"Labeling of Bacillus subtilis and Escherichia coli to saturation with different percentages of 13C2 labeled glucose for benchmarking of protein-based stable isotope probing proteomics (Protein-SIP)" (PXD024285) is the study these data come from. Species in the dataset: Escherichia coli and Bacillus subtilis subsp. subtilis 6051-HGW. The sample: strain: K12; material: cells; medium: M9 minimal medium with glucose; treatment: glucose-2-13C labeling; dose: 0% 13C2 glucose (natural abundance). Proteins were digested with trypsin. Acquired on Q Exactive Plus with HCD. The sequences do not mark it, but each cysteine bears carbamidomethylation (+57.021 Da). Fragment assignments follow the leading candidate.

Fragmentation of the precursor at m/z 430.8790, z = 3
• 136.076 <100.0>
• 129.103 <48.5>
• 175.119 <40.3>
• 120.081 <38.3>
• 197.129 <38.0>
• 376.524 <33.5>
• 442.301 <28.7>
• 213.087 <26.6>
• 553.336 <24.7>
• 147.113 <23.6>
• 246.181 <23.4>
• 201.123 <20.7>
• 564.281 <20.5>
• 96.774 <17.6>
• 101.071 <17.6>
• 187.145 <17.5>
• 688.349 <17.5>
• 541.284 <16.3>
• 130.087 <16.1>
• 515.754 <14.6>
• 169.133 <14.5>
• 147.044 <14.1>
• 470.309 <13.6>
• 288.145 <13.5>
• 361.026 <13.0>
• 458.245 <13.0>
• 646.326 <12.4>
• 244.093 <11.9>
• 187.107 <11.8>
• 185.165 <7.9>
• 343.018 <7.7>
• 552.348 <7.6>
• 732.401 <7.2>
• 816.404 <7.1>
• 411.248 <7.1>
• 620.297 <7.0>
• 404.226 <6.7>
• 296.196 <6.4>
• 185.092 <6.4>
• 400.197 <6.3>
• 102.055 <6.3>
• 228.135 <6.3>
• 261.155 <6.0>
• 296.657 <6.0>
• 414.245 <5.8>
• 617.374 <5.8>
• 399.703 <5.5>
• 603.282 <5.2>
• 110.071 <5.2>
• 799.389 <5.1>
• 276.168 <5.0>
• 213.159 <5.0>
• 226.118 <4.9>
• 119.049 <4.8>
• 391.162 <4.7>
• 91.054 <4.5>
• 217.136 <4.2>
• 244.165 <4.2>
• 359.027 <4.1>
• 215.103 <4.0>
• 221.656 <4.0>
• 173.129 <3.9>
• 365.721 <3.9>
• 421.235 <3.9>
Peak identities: y1 = 175.12 | y2 = 276.17 | y3 = 404.23 | y4 = 541.28 | y5 = 688.35 | y6 = 816.40 | y7++ = 458.25 | y8++ = 515.75 | y9++ = 564.28 | y9+++ = 376.52 | b5 = 603.28 | y6-NH3 = 799.39 | y6-H2O++ = 399.70 | y6-NH3++ = 400.20 | Imm-Q = 101.07 | Imm-H = 110.07 | Imm-F = 120.08 | Imm-Y = 136.08
Top hit: YPDVQFHQTR
Probability: 99%
Elemental formula: C58H83N17O17
Monoisotopic mass: 1289.6153 Da
Explained intensity: 40%
From protein: Peptide chain release factor 3 (prfC, P0A7I6)
Location: 518-527
Taxon: Escherichia coli
Observed mass: 1289.615 Da
Stretches of unproven order: none